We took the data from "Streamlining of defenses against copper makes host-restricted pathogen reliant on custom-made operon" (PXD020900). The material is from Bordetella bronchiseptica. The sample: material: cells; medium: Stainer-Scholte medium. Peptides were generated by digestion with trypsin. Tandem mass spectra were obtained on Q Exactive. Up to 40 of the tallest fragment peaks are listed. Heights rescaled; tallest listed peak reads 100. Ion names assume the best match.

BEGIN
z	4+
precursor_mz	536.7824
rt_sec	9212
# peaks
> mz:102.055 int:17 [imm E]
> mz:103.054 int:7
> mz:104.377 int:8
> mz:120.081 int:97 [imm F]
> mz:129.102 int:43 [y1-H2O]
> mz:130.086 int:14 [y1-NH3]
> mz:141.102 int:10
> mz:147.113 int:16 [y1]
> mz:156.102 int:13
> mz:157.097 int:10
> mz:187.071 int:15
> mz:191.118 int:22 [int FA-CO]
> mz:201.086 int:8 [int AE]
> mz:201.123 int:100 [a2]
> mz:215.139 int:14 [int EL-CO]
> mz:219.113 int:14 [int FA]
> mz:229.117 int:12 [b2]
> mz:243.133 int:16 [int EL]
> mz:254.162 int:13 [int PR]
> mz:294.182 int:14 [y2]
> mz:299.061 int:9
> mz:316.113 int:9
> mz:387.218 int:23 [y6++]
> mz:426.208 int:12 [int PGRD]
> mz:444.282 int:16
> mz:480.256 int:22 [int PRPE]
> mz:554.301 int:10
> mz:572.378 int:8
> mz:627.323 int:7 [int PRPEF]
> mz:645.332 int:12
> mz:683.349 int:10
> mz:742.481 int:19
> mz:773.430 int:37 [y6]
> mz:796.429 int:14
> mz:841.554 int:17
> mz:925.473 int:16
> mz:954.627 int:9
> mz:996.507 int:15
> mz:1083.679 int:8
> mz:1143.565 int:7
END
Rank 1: DIFAELEKPGRDPRPEFK [low]
Another precursor seems to contribute: VGEEIEIVGIKPTVK (3+, m/z 537.65): b2 157.097, y4 444.282, y5 572.378, y7 742.481, y8 841.554, y10 1083.679